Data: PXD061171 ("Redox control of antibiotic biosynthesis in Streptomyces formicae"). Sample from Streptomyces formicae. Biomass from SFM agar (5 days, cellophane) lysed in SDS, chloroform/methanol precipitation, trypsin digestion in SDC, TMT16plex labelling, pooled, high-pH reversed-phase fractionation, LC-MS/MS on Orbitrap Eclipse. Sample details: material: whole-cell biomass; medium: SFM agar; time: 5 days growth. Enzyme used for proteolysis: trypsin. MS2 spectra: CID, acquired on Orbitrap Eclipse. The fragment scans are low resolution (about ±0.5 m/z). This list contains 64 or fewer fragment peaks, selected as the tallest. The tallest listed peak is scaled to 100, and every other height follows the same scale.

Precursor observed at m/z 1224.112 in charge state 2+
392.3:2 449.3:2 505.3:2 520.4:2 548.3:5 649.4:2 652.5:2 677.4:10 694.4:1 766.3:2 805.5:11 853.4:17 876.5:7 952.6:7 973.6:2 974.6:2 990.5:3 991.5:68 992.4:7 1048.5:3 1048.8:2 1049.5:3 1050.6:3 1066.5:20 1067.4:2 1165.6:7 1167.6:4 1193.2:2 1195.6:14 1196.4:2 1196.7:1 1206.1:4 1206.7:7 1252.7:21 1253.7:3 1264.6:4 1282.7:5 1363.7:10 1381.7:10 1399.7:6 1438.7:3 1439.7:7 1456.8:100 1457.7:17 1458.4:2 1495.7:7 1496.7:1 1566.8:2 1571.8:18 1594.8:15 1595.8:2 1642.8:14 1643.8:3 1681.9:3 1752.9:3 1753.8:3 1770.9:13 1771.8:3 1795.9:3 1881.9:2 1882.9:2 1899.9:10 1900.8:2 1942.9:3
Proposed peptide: (tmtpro)-SGVEQADGFSVNVSNFQTTR, 0.99
PTMs: a TMTpro tag on the N-terminus
Monoisotopic mass: 2446.2049 Da
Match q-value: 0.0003
Taxon: Streptomyces formicae
Neutral mass: 2446.209 Da
Order not shown by the fragments: Q17-R20
Peak identities: y13 (1456.8), b7 (991.5), y11 (1252.7), y9 (1066.5), y14 (1571.8), y7 (853.4), y13 13C (1457.7), b13 (1594.8), b9 (1195.6), y15 (1642.8), y16 (1770.9), b5 (805.5), b4 (677.4), y17 (1899.9), b11-H2O (1363.7), b11 (1381.7), b6 (876.5), b12 (1495.7), y8 (952.6), b7 13C (992.4), y13-NH3 (1439.7), y10 (1165.6), y12 (1399.7), b10 (1282.7), b3 (548.3), a9 (1167.6), b10-H2O (1264.6), b14 (1681.9), y16-NH3 (1753.8), y13-H2O (1438.7), b15 (1795.9), y15 13C (1643.8), y9-NH3 (1049.5), y11 13C (1253.7), y16 13C (1771.8), b16 (1942.9), y16-H2O (1752.9), a3 (520.4), b1 (392.3), y17 13C (1900.8), b13 13C (1595.8), b2 (449.3), y9 13C (1067.4), y4 (505.3), y17-H2O (1881.9), y6 (766.3), b7-NH3 (974.6), b7-H2O (973.6), a4 (649.4), b12 13C (1496.7)